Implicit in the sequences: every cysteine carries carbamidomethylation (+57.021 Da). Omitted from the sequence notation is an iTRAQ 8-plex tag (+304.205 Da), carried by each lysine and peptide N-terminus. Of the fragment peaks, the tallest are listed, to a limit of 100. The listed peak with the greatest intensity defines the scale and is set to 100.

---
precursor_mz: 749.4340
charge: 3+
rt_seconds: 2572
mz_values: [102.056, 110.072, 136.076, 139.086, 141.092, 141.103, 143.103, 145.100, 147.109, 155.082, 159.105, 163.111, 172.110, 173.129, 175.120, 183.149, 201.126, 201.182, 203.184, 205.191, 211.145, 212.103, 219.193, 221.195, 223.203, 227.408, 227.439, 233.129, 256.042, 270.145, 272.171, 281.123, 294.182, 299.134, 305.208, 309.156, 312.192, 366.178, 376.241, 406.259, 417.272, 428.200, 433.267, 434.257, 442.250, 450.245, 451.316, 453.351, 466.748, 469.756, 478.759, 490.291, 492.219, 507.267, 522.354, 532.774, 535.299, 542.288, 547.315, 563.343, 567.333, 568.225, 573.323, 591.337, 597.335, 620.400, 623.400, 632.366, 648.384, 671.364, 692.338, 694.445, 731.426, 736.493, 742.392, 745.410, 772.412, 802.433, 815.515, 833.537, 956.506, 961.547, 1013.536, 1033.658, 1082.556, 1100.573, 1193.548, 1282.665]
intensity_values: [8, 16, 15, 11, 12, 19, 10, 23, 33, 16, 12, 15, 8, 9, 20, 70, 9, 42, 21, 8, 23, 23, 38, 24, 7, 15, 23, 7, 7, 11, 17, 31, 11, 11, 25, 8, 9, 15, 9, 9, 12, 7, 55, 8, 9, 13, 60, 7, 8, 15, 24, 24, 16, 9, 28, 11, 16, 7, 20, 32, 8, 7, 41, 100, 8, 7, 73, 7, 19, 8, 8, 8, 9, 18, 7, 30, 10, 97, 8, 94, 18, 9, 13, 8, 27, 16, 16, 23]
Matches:
  QGTPGGPGGSLSIPITAK (confident, 99%)
Mods: only the fixed ones; Mass error: -4.0 ppm; Matched intensity: 52%; Bonds covered: 12 of 17; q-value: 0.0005; Protein: Lipid-binding serum glycoprotein N-terminal domain-containing protein (A0A8C2P7J3); Location: 83-100; Protein's organism: Capra hircus; Observed mass: 2245.280 Da
Peak identities: internal-PG at 155.08, internal-IP-28 at 183.15, internal-IP at 211.15, internal-PGG at 212.10, internal-PIT-18 at 294.18, internal-PGGS at 299.13, internal-PGGP at 309.16, internal-PIT at 312.19, internal-PGGPG at 366.18, y5(2+) at 417.27, b1 at 433.27, y1 at 451.32, b2 at 490.29, y2 at 522.35, a3 at 563.34, b3-18 at 573.32, b3 at 591.34, y3 at 623.40, b4-17 at 671.36, b5 at 745.41, b6 at 802.43, y5 at 833.54, b8 at 956.51, b9 at 1013.54, y7 at 1033.66, b10-18 at 1082.56, b12-18 at 1282.67

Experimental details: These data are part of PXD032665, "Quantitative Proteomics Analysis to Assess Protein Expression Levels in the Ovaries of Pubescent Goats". Species: Capra hircus. Digestion protease: trypsin. Spectrometer: Q Exactive HF.